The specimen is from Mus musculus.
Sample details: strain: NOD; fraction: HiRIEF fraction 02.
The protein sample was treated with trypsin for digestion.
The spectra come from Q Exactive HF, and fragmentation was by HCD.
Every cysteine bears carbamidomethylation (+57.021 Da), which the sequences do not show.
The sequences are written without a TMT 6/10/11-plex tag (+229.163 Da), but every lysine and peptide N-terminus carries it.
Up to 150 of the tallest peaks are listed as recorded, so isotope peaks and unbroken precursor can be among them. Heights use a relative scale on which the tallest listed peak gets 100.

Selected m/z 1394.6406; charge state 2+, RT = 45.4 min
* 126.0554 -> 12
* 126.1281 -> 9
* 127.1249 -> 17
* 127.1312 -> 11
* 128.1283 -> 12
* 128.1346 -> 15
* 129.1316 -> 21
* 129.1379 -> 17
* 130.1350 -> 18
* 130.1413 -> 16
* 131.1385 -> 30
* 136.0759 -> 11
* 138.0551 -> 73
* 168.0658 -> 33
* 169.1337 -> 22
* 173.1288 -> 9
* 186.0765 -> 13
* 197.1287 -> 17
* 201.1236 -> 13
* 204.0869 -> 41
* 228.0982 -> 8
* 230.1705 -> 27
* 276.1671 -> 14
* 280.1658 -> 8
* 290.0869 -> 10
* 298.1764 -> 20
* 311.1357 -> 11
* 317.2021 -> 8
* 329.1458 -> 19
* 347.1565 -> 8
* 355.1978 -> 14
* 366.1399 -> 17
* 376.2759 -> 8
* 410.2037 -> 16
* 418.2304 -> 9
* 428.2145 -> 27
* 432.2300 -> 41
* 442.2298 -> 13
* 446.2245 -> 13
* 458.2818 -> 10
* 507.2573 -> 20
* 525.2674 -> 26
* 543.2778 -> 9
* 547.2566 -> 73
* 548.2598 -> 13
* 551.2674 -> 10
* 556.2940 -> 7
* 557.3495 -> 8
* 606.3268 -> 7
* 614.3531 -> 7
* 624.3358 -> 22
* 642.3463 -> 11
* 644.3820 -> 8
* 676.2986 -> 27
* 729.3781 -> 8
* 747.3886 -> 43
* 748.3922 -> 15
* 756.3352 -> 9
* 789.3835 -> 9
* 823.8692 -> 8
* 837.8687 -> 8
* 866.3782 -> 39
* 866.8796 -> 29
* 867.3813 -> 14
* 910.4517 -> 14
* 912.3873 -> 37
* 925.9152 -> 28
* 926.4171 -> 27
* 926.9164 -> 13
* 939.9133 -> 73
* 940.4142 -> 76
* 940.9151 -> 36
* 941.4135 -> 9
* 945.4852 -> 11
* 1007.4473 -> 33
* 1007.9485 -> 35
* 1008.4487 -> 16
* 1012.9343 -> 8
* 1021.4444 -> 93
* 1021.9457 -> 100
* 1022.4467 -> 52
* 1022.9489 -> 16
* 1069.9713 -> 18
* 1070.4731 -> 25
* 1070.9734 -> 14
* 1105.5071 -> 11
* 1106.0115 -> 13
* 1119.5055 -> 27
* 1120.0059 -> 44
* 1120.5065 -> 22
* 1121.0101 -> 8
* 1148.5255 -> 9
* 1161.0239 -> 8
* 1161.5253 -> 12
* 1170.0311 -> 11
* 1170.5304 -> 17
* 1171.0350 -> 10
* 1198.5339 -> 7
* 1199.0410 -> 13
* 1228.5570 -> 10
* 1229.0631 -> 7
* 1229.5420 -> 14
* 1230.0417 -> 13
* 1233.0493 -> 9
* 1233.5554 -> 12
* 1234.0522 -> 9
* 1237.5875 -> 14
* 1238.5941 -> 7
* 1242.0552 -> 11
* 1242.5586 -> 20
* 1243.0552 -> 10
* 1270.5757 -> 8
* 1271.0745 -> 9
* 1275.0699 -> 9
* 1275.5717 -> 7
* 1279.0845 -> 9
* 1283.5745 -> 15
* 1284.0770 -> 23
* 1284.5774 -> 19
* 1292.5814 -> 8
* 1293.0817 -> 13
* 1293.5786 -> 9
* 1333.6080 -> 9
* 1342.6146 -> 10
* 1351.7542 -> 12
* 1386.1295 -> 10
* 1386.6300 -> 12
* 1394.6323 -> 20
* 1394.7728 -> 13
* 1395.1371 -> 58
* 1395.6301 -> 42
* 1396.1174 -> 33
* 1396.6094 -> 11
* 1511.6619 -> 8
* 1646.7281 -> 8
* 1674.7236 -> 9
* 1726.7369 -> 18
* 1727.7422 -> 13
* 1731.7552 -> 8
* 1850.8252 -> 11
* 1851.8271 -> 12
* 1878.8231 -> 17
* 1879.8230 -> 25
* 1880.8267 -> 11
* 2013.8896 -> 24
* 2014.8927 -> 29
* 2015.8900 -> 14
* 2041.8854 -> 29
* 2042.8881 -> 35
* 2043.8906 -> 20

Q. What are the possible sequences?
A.
* SDDEIRYECNYGFYPVTGSTVS	0.99

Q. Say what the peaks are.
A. 126.13 -> reporter ion; 127.12 -> reporter ion; 127.13 -> reporter ion; 128.13 -> reporter ion; 128.13 -> reporter ion; 129.13 -> reporter ion; 129.14 -> reporter ion; 130.14 -> reporter ion; 130.14 -> reporter ion; 131.14 -> reporter ion; 136.08 -> immonium Y; 169.13 -> int(PV-CO); 173.13 -> int(VT-CO); 197.13 -> int(PV); 201.12 -> int(VT); 230.17 -> intact tag; 280.17 -> int(PVT-H2O); 298.18 -> int(PVT); 317.20 -> b1; 347.16 -> int(TGST); 355.20 -> int(PVTG); 432.23 -> b2; 442.23 -> int(PVTGS); 507.26 -> int(FYPV); 543.28 -> int(PVTGST); 547.26 -> b3; 548.26 -> b3 isotope; 551.27 -> y6; 676.30 -> b4; 729.38 -> y8-H2O; 747.39 -> y8; 748.39 -> y8 isotope; 789.38 -> b5; 837.87 -> b11^2+; 866.38 -> b12^2+; 866.88 -> b12^2+ isotope; 867.38 -> b12^2+ 2nd isotope; 910.45 -> y9; 939.91 -> b13^2+; 940.41 -> b13^2+ isotope; 940.92 -> b13^2+ 2nd isotope; 941.41 -> b13^2+ 3rd isotope; 945.49 -> b6; 1012.93 -> b14-NH3^2+; 1021.44 -> b14^2+; 1021.95 -> b14^2+ isotope; 1022.45 -> b14^2+ 2nd isotope; 1022.95 -> b14^2+ 3rd isotope; 1069.97 -> b15^2+; 1070.47 -> b15^2+ isotope; 1070.97 -> b15^2+ 2nd isotope; 1119.51 -> b16^2+; 1120.01 -> b16^2+ isotope; 1120.51 -> b16^2+ 2nd isotope; 1121.01 -> b16^2+ 3rd isotope; 1161.02 -> b17-H2O^2+; 1161.53 -> b17-H2O^2+ isotope; 1170.03 -> b17^2+; 1170.53 -> b17^2+ isotope; 1171.04 -> b17^2+ 2nd isotope; 1198.53 -> b18^2+; 1199.04 -> b18^2+ isotope; 1233.05 -> b19-H2O^2+; 1233.56 -> b19-H2O^2+ isotope; 1234.05 -> b19-H2O^2+ 2nd isotope; 1237.59 -> b8; 1238.59 -> b8 isotope; 1242.06 -> b19^2+; 1242.56 -> b19^2+ isotope; 1243.06 -> b19^2+ 2nd isotope; 1283.57 -> b20-H2O^2+; 1284.08 -> b20-H2O^2+ isotope; 1284.58 -> b20-H2O^2+ 2nd isotope; 1292.58 -> b20^2+; 1293.08 -> b20^2+ isotope; 1293.58 -> b20^2+ 2nd isotope; 1333.61 -> b21-NH3^2+; 1386.13 -> prec-NH3^2+; 1386.63 -> prec-NH3^2+ isotope; 1394.63 -> prec^2+; 1395.14 -> prec^2+ isotope; 1395.63 -> prec^2+ 2nd isotope; 1511.66 -> b10; 1646.73 -> a11; 1674.72 -> b11; 1731.76 -> b12; 1850.83 -> a13; 1851.83 -> a13 isotope; 1878.82 -> b13; 1879.82 -> b13 isotope; 1880.83 -> b13 2nd isotope; 2013.89 -> a14; 2014.89 -> a14 isotope; 2015.89 -> a14 2nd isotope; 2041.89 -> b14; 2042.89 -> b14 isotope; 2043.89 -> b14 2nd isotope